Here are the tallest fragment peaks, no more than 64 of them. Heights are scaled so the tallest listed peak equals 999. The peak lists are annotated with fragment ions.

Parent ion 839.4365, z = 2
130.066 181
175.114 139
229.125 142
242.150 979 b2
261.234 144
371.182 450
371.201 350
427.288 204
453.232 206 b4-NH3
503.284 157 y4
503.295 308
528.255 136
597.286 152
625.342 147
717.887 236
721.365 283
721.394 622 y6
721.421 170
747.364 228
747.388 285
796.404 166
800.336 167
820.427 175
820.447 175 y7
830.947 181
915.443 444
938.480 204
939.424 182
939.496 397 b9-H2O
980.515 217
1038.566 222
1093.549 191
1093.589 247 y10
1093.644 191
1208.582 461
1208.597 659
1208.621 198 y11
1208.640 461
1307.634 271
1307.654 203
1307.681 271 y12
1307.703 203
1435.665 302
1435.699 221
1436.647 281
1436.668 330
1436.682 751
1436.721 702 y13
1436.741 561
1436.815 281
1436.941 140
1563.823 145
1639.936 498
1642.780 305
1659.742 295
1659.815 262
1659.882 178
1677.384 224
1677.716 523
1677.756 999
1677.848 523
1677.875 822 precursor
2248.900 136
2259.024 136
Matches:
  LQEVDSSVVAFEINK - 0.99
Mods: none
Molecular formula: C74H120N18O26
Calculated mass: 1676.8621 Da
Error: -2.2 ppm
Bonds covered: 7 of 14
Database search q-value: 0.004

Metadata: Sample from Gossypium hirsutum. Alkaline protein extraction and acid precipitation, then 0.34 M phosphoric acid in 95% ethanol gossypol removal. Filter-based trypsin digestion. Nano-LC C18, 75 min gradient, TripleTOF 6600 data-dependent acquisition, top 30 precursors. Conditions of this sample: material: cottonseed meal protein isolate; treatment: gossypol removal (phosphoric acid in ethanol). Protein digestion was performed with trypsin. Instrument of acquisition: TripleTOF 6600.